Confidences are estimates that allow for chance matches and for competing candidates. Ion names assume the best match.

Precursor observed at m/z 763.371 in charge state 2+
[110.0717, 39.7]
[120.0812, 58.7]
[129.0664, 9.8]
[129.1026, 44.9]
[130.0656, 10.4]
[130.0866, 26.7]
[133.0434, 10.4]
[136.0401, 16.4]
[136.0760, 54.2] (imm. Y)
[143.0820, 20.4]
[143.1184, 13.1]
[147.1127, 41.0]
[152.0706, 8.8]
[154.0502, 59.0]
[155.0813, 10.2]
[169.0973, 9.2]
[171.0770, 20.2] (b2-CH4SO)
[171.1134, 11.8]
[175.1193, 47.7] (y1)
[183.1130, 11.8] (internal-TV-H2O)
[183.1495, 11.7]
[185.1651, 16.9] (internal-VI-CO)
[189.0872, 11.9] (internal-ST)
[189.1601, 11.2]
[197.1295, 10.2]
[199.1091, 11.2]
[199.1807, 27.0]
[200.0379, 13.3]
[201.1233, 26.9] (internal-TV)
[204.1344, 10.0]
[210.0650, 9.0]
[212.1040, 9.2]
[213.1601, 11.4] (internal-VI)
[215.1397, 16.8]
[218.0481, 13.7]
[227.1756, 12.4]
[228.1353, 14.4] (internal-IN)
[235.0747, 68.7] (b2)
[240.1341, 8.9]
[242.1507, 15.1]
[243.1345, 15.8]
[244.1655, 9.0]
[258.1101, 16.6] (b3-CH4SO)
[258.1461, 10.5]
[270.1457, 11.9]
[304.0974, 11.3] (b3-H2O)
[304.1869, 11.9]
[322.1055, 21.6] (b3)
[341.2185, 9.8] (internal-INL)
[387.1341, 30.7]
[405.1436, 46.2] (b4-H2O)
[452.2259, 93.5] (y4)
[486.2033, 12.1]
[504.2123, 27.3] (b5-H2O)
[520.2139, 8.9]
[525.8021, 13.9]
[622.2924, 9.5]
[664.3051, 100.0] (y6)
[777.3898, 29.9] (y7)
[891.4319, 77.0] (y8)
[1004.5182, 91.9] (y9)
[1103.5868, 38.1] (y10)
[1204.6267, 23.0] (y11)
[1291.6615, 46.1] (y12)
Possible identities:
* SM[Oxidation]STVINLPDGGYR	99%
Modifications: oxidation on M2; Molecular formula: C64H104N18O23S; Intensity explained: 57%; Bond coverage: 9 of 13; Protein match: Calcium-transporting ATPase (mca-3, O76832); Protein's organism: Caenorhabditis elegans; Measured neutral mass: 1524.727 Da; Order not fixed by the main ion series: S1-M2, P9-D10, G11-Y13

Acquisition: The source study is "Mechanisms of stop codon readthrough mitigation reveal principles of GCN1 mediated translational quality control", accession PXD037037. Organisms in this study: Caenorhabditis elegans and Homo sapiens. Protein cleavage by trypsin. Spectra were recorded on Q Exactive HF using HCD fragmentation.